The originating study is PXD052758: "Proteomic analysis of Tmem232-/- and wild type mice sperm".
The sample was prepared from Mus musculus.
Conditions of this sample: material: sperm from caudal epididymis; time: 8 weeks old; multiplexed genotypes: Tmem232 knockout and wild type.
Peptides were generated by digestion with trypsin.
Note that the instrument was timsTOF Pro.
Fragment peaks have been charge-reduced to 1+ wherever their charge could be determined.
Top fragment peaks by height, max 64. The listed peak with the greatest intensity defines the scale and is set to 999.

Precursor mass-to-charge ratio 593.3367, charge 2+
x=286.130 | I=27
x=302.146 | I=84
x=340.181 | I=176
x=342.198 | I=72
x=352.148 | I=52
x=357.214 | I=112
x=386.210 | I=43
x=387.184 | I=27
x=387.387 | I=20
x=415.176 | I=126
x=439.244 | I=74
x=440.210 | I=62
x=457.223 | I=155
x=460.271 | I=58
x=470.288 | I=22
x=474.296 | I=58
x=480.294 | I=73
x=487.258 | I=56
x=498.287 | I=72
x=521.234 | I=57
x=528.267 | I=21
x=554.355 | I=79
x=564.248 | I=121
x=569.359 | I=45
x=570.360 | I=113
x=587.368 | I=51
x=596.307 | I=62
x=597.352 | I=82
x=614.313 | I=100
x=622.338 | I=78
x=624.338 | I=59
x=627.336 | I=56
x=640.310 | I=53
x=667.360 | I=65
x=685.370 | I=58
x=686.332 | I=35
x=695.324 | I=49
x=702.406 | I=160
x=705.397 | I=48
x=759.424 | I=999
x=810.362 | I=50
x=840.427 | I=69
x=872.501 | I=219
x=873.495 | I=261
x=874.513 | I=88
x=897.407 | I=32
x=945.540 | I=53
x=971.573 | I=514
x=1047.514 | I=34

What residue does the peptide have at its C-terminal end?
K, that is, lysine.

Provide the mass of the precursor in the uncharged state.
1184.659 Da, the result of (m/z minus 1.00728) times 2.

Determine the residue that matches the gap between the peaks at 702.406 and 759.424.
Between the peaks lies a gap of 57.018, matching glycine (G), for which the residue mass is 57.021.

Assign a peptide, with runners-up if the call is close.
1. DVVLGDLVEVK, secure

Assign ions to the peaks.
759.424 is y(7)+, 971.573 is y(9)+, 872.501 is y(8)+, 702.406 is y(6)+, 570.360 is y(5)-NH3+, 357.214 is y(3)-H2O+, 474.296 is y(4)+, 685.370 is y(6)-NH3+, 587.368 is y(5)+, 569.359 is y(5)-H2O+

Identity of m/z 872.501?
mz=872.501; ion=y(8)+; description=the last 8 residues (LGDLVEVK), charge 1+

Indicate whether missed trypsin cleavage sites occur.
The peptide contains none.